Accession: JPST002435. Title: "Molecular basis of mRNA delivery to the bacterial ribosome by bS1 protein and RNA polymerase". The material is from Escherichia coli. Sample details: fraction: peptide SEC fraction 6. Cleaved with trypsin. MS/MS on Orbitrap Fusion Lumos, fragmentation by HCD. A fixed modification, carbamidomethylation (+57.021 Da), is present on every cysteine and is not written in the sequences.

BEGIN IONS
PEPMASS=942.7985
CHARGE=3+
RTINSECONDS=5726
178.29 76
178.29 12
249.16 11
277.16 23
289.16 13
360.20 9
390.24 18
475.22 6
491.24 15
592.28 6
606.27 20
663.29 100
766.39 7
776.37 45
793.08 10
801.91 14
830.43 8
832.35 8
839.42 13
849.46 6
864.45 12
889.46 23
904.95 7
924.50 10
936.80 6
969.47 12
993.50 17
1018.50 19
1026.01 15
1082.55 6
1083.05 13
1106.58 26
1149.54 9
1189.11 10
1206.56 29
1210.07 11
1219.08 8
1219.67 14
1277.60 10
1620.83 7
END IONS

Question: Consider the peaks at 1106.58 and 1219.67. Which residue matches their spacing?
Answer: The separation is 113.09, consistent with leucine or isoleucine (L/I) at residue mass 113.08.

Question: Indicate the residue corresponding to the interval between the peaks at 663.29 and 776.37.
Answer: That is a gap of 113.08, so it matches leucine or isoleucine (L/I) (residue mass 113.08).

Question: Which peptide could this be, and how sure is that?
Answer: YILPDYVEILDGGTAGMELLGDMANR
Certainty: 99%
Close rivals: none

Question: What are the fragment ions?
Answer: 663.29 -> y6, 776.37 -> y7, 1206.56 -> y11, 1106.58 -> b9, 889.46 -> y8, 277.16 -> b2, 606.27 -> y5, 1018.50 -> y9, 390.24 -> b3, 993.50 -> b8, 491.24 -> y4, 1219.67 -> b10, 289.16 -> y2, 864.45 -> b7, 1210.07 -> y23-H2O²⁺, 249.16 -> a2, 1277.60 -> y12, 360.20 -> y3, 1149.54 -> y10, 1219.08 -> y23²⁺, 1620.83 -> b15, 936.80 -> precursor-H2O³⁺, 475.22 -> int PDYV

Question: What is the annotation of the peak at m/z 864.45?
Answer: The ion b7 accounts for m/z 864.45: the first 7 residues (YILPDYV), charge 1+.

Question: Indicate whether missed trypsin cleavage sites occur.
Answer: It has none.

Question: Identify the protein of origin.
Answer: Hydrogenase 2 maturation protease (hybD, P37182), residues 30 to 55.

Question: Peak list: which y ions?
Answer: y2, y3, y4, y5, y6, y7, y8, y9, y10, y11, y12 and y23.